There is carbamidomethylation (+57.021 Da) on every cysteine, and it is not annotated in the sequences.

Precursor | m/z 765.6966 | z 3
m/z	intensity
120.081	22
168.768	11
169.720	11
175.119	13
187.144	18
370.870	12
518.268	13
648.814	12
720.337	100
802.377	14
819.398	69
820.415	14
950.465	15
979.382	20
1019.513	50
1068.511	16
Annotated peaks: y6 at 720.337; y7 at 819.398; y9 at 1019.513; b10 at 979.382; y7-NH3 at 802.377; y4 at 518.268; y1 at 175.119
Top candidate: SSMGLDGESDLALSLVSDNTQR (0.90)
Mods: none; Molecular formula: C92H155N27O39S; Calculated mass: 2294.0696 Da; Bond coverage: 6 of 21; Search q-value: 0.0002; Source protein: Protein sly1 homolog (LOC113497207, A0A7E5VWE7); Residues: 344-365; Residues whose order the peaks leave open: S1-D10, L11-L13, S14-L15, S17-D18, N19-Q21

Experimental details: Species listed for the study: Spodoptera frugiperda and Trichoplusia ni. The sample: strain: High Five; material: cells; extract: tryptic peptides, high pH reversed-phase prefractionated; method: MaxQuant Andromeda peak list, HCD FTMS. The protein sample was treated with trypsin for digestion. Fragment m/z values are singly charged equivalents where a charge could be assigned, and as recorded otherwise.